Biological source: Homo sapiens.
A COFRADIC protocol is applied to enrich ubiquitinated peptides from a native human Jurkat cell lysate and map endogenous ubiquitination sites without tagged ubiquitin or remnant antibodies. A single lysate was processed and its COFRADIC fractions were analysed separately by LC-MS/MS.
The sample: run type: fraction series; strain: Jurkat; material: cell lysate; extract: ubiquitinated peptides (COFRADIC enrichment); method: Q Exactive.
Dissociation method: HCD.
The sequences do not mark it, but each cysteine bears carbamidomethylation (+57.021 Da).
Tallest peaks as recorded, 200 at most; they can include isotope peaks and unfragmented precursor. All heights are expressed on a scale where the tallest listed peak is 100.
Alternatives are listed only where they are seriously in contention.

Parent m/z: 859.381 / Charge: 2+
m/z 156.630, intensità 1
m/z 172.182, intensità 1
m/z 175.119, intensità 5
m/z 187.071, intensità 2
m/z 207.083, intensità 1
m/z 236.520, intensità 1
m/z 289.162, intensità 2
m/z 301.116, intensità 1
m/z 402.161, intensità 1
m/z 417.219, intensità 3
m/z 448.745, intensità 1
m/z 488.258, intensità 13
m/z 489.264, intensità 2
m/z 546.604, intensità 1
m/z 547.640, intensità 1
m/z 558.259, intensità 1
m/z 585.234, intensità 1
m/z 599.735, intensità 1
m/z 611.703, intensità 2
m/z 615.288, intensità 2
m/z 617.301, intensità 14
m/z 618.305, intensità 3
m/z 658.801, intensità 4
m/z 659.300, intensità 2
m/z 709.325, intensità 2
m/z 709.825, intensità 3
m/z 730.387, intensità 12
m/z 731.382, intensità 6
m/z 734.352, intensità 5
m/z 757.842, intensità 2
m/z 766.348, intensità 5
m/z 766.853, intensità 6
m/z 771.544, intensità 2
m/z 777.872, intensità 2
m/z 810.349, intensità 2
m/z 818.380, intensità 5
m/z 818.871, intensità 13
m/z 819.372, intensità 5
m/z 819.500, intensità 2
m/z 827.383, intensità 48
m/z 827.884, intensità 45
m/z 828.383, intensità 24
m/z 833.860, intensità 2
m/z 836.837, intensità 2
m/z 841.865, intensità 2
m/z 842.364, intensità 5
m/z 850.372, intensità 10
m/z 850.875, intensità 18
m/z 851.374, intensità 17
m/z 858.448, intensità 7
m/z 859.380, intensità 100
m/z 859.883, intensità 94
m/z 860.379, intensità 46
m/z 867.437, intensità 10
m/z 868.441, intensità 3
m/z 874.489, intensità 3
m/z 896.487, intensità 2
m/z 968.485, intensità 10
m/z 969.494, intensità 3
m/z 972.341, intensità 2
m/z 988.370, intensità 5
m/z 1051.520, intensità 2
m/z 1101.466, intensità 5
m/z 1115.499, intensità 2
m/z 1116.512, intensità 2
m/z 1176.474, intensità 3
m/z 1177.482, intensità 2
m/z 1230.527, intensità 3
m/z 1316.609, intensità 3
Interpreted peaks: y(1) 175.12, b(2) 187.07, y(2) 289.16, b(3) 301.12, b(4) 402.16, y(3) 417.22, y(4) 488.26, y(4) iso1 489.26, y(9)^2+ 558.26, b(6)-18 585.23, y(10)^2+ 615.29, y(5) 617.30, y(5) iso1 618.31, y(11)^2+ 658.80, y(11)^2+ iso1 659.30, y(12)^2+ 709.33, y(12)^2+ iso1 709.83, y(6) 730.39, y(13)-64^2+ 734.35, y(13)-17^2+ 757.84, y(13)^2+ 766.35, y(13)^2+ iso1 766.85, prec-64^2+ 827.38, prec-64^2+ iso1 827.88, prec-64^2+ iso2 828.38, prec-18^2+ 850.37, prec-17^2+ 850.88, prec-17^2+ iso1 851.37, prec^2+ 859.38, prec^2+ iso1 859.88, prec^2+ iso2 860.38, y(7) 867.44, y(7) iso1 868.44, y(8) 968.49, y(8) iso1 969.49, b(9) 988.37, b(10) 1101.47, b(11) 1230.53, y(11) 1316.61
Candidate sequences:
  GENTSNM(+15.99)THLEAQNR, 99%
Elemental formula: C66H108N24O28S
Intensity explained: 87%
From protein: PDZ and LIM domain protein 1 (PDLIM1, O00151)
Precursor neutral mass: 1716.747 Da